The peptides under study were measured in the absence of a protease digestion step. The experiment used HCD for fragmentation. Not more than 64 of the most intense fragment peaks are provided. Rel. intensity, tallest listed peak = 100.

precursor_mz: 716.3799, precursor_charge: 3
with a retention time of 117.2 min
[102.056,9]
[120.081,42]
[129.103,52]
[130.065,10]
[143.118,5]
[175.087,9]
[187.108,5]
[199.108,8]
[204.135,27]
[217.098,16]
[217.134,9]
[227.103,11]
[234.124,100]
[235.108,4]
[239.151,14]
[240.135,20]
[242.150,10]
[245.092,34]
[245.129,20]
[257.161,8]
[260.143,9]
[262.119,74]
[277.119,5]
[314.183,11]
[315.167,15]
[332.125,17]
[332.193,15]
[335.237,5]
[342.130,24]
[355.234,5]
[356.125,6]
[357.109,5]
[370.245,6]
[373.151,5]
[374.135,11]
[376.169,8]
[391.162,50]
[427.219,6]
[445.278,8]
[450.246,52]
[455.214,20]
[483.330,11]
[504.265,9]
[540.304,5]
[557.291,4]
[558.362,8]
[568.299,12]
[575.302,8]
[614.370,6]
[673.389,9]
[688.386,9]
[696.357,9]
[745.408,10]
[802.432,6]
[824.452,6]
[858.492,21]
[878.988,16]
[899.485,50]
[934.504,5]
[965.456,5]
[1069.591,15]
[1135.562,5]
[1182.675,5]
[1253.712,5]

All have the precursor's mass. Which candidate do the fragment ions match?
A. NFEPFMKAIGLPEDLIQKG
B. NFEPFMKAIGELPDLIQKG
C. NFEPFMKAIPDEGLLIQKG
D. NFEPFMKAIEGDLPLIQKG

Option: A; peptide: NFEPFMKAIGLPEDLIQKG.

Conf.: very strong, 99%
Peak annotations:
ion	m/z
imm. E	102.056
imm. F	120.081
y2-NH3	187.108
internal EP-CO	199.108
y2	204.135
internal PF-CO	217.134
internal EP	227.103
a2	234.124
internal IQ	242.150
b2-NH3	245.092
internal PF	245.129
internal QK	257.161
internal MK	260.143
b2	262.119
internal FE	277.119
y3-H2O	314.183
y3-NH3	315.167
y3	332.193
internal PED	342.130
internal LIQ	355.234
internal IQK	370.245
b3-H2O	373.151
b3-NH3	374.135
internal PFM	376.169
b3	391.162
y4	445.278
y8++	450.246
internal LPED	455.214
internal LIQK	483.330
internal PFMK	504.265
y5	558.362
internal PEDLI	568.299
internal PFMKA	575.302
y6	673.389
internal PFMKAI	688.386
internal PEDLIQ	696.357
y7	802.432
y16++	878.988
y8	899.485
y17-H2O++	934.504
b8	965.456
y10	1069.591
b10	1135.562
y11	1182.675
y12	1253.712